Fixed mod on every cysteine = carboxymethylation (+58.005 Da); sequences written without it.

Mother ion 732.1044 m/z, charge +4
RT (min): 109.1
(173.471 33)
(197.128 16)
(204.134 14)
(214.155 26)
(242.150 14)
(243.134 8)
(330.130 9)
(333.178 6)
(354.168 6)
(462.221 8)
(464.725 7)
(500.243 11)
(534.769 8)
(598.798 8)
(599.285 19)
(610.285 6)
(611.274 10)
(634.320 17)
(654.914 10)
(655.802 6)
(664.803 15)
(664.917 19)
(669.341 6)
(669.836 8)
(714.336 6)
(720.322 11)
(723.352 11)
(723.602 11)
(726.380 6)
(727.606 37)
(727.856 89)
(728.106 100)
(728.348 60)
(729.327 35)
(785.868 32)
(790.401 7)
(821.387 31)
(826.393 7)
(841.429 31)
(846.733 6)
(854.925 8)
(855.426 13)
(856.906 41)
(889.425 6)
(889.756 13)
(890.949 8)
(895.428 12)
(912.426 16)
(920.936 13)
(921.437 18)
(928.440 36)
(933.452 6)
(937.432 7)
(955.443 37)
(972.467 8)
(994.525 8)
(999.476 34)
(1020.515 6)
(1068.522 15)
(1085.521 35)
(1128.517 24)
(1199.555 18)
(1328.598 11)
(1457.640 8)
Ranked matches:
1. QIEQEKSELQAALEEAEASLEHEEGK	0.99
Mods: none
Molecular formula: C122H197N33O50
Peak identities: y2 (204.134), a2 (214.155), b2 (242.150), int. IE (243.134), int. EEA (330.130), y3 (333.178), b3-NH3 (354.168), y4 (462.221), y8++ (464.725), y9++ (500.243), b9-NH3++ (534.769), b10-NH3++ (598.798), y5 (599.285), b5-H2O (610.285), b5-NH3 (611.274), b11-NH3++ (634.320), y12-H2O++ (655.802), y12++ (664.803), b12-H2O++ (669.341), b12-NH3++ (669.836), y13-H2O++ (720.322), b13-NH3++ (726.380), prec-H2O++++ (727.606), prec-NH3++++ (727.856), prec-NH3++++ 13C (728.106), y13++ (729.327), y14++ (785.868), b14-H2O++ (790.401), y15++ (821.387), b7-NH3 (826.393), b15-H2O++ (854.925), b15-NH3++ (855.426), y16++ (856.906), y24+++ (895.428), y17-NH3++ (912.426), y17++ (920.936), y17++ 13C (921.437), y8 (928.440), b8-NH3 (955.443), b8 (972.467), y9 (999.476), b9-NH3 (1068.522), y20++ (1085.521), y10 (1128.517), y11 (1199.555), y12 (1328.598), y13 (1457.640)

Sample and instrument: Sample origin: Sus scrofa. Recorded for this sample: material: vocal fold; treatment: native (not decellularized). Enzyme: trypsin. These spectra were measured on Orbitrap Fusion.